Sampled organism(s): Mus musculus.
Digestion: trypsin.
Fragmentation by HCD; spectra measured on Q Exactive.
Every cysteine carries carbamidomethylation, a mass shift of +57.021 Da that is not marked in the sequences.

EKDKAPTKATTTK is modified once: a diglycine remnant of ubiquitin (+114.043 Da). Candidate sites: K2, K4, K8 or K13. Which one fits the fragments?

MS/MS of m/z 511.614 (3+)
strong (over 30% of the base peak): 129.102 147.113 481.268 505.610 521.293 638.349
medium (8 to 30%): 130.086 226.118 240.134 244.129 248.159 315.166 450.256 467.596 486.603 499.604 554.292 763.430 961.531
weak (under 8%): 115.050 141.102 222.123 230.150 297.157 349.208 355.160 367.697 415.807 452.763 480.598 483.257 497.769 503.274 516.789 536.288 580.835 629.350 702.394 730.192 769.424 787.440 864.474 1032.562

Ion evidence (y8²⁺ at 481.268, y6 at 763.430 and y8 at 961.531) fits K8, not K4. Evidence: y1 at 147.113, y4 at 450.256 and y5 at 521.293. Fits K8. Does not fit K13. Ion evidence (y8²⁺ at 481.268, y11²⁺ at 638.349 and y8 at 961.531) fits K8, not K2. Modification site K8, peptide EKDKAPTK[GG]ATTTK.

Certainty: 99%
Peak assignments:
129.102  y1-H2O
130.086  y1-NH3
147.113  y1
230.150  a2
240.134  b2-H2O
244.129  internal KD
248.159  y2
315.166  internal DKA
349.208  y3
355.160  b3-H2O
450.256  y4
481.268  y8²⁺
483.257  b4-H2O
497.769  b8-H2O²⁺
505.610  precursor-H2O³⁺
516.789  y9²⁺
521.293  y5
554.292  b5-H2O
580.835  y10²⁺
638.349  y11²⁺
702.394  y12²⁺
763.430  y6
864.474  y7
961.531  y8
1032.562  y9